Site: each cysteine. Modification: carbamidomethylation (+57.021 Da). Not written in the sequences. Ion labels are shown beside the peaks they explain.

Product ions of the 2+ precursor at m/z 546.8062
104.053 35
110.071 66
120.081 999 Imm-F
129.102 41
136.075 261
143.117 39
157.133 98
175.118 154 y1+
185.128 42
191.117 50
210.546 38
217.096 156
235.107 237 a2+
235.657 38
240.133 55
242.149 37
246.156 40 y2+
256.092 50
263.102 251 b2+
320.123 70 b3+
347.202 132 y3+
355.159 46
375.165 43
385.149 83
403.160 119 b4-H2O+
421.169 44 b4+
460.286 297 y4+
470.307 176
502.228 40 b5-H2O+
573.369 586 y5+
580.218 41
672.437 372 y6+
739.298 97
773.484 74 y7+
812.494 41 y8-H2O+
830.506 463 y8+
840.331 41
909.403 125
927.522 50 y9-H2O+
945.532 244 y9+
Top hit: FDGTVILTAR
Estimated confidence: near certain
Modified residues: none; Chemical formula: C49H81N13O15; Mass error: +0.3 ppm; Share of listed intensity explained: 72%; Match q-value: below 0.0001; Residues whose order the peaks leave open: none

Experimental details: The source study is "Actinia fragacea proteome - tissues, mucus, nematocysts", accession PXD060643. Sample: Actinia fragacea. Sample details: material: nematocysts; extract: SDT buffer protein extract, trypsin digest. The peptides result from digestion with trypsin. For these measurements the instrument was Q Exactive HF.